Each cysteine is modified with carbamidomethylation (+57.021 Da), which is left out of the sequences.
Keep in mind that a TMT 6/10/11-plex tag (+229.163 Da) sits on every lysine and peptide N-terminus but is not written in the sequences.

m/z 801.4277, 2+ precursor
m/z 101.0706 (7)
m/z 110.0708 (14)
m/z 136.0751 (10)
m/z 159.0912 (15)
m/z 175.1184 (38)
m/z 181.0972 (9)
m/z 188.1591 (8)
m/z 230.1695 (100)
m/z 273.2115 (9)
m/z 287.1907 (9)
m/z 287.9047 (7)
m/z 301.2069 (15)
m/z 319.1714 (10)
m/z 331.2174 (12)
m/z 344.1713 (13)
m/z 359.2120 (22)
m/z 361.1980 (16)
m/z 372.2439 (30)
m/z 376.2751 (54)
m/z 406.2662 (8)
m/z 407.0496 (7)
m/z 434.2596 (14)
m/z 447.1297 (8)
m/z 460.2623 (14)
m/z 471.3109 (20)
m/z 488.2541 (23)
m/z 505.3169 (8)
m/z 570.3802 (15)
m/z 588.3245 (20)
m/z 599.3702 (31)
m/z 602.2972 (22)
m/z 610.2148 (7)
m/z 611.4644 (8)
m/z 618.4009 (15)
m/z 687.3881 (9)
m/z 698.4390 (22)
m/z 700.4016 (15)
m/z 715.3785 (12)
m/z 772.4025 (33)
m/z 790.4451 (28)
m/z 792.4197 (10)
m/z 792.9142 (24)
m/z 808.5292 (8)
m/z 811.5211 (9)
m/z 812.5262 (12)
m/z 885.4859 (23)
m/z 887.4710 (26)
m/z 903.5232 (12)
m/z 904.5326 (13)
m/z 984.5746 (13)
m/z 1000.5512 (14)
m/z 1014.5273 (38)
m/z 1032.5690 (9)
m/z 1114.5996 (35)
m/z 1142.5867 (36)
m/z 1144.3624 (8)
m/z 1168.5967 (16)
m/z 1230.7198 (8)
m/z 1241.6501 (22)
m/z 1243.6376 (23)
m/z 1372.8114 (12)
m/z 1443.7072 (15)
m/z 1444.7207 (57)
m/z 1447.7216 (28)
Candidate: EENLGLEQVWR 99%
Intensity explained: 50%
Cleavages seen: 10 of 10
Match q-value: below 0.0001
Peaks accounted for: 230.1695: intact tag, 1014.5273: b7, 175.1184: y1, 1142.5867: b8, 1114.5996: y9, 772.4025: b5, 887.4710: y7, 792.9142: parent-NH3 2+, 885.4859: b6, 488.2541: b2, 1243.6376: y10, 602.2972: b3, 359.2120: b1, 1241.6501: b9, 588.3245: y4, 361.1980: y2, 159.0912: Imm-W, 1000.5512: y8, 460.2623: y3, 344.1713: y2-NH3, 331.2174: a1, 715.3785: b4, 792.4197: parent-H2O 2+, 687.3881: a4, 101.0706: Imm-Q
Likely interfering peptide: AAVQVLGDIEK/2 at m/z 800.99, with 372.2439: b2, 376.2751: y1, 471.3109: b3, 505.3169: y2, 599.3702: b4, 618.4009: y3, 698.4390: b5, 790.4451: y5, 811.5211: b6

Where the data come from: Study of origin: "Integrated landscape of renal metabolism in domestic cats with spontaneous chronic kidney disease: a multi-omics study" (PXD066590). Taxonomy: Felis catus. Recorded for this sample: material: kidney cortex. Digestion was done with trypsin. Recorded on Orbitrap Fusion Lumos.